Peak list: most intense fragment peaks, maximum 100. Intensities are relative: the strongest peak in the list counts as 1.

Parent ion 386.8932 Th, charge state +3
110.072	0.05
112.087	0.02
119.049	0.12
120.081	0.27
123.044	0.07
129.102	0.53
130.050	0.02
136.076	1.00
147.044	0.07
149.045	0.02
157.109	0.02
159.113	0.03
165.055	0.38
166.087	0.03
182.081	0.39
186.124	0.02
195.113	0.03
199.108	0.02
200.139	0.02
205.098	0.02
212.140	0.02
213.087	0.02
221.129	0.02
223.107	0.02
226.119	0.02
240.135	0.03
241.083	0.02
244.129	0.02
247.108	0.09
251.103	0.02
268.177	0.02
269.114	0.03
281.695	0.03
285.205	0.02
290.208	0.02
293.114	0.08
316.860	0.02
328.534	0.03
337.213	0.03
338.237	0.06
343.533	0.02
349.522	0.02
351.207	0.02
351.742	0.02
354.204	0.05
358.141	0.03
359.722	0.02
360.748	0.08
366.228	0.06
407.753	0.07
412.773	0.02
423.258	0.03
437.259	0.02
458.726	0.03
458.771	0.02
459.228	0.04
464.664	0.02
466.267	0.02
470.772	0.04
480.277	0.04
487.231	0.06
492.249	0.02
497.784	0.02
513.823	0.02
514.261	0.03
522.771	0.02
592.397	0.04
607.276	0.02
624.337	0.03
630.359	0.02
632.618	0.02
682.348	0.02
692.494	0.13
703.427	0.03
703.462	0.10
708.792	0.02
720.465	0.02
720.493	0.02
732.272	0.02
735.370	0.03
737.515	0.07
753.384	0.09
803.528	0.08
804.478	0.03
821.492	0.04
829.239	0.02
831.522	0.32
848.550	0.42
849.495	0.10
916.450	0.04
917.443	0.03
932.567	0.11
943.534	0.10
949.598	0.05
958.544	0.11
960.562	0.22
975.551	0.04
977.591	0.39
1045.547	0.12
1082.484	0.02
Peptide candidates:
1. KKRPPLQEY	0.95
PTMs: none | Matched intensity: 51% | Bond coverage: 4 of 8 | Protein: Regulator of nonsense transcripts 2 (UPF2, Q9HAU5) | Location: 766-774 | Protein's organism: Homo sapiens | Order not shown by the fragments: R3-L6
Assignments: immonium R-NH3 112.087; b2++ 129.102; immonium Y 136.076; y1 182.081; internal PP 195.113; internal KR 285.205; y2-H2O 293.114; b6-H2O++ 351.742; b6++ 360.748; a6 692.494; b6-NH3 703.462; b6 720.493; b7-NH3 831.522; b7 848.550; a8 949.598; b8-NH3 960.562; b8 977.591

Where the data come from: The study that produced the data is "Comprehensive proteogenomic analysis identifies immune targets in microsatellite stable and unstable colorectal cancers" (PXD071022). This sample is of Homo sapiens origin. Sample conditions: material: primary tumor tissue (colon); clinical group: colorectal adenocarcinoma; extract: HLA class I peptides (W6/32 immunoprecipitation). The samples were not digested with a protease. The mass spectrometer used for acquisition was Orbitrap Ascend.